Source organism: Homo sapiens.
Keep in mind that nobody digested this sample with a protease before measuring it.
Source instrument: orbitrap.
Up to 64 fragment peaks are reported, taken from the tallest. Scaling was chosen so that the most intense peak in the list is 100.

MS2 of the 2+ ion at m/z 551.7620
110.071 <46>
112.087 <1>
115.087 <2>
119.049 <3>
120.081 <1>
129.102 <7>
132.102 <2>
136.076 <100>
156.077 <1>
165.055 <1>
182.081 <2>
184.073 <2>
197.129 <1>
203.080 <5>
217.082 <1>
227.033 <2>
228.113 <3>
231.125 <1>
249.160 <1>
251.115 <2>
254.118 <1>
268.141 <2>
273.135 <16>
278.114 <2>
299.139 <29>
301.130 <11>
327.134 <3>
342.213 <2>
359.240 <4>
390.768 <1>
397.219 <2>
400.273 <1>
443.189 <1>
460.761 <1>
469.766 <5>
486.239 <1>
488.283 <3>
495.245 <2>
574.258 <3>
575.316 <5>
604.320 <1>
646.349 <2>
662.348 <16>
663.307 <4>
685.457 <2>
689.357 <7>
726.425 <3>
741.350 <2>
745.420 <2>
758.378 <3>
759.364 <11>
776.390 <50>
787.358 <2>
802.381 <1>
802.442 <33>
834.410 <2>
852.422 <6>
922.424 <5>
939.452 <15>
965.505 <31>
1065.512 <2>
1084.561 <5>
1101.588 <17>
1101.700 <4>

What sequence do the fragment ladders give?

Precursor m/z 551.7620, charge 2+, neutral mass 1101.509 Da.

y ladder, read from the C-terminal end, beginning with water plus a proton (19.018):
y1 132.102: +113.084 = L/I
y3 359.240: +227.138 = tentatively A + R, or L/I + N, or Q + V, order unknown
y4 488.283: +129.043 = E
y5 575.316: +87.033 = S
y6 662.348: +87.032 = S
y7 776.390: +114.042 = N
y8 939.452: +163.062 = Y
Going from the last y ion to the whole peptide (MH+): 163.06 = Y

These singly charged ions give only part of the sequence: YYNSSE[227.138]L. Each L may be isoleucine.

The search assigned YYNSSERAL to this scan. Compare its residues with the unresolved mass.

- RA: calculated 227.138, observed 227.138
The whole peptide comes to 1101.509 Da, against 1101.509 measured.

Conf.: 99%
Fragment ions: [(132.102, "y1"), (359.240, "y3"), (488.283, "y4"), (575.316, "y5"), (662.348, "y6"), (776.390, "y7"), (939.452, "y8"), (327.134, "b2"), (342.213, "y3-NH3"), (758.378, "y7-H2O"), (759.364, "y7-NH3"), (922.424, "y8-NH3"), (299.139, "a2"), (217.082, "internal-SE"), (278.114, "internal-YN"), (112.087, "Imm-R-NH3"), (136.076, "Imm-Y")]
Probable co-eluting peptide: HYGVQRTEL, 2+, precursor 551.79. Ions: b2 301.130, y5 646.349, y6 745.420, y7 802.442, y8 965.505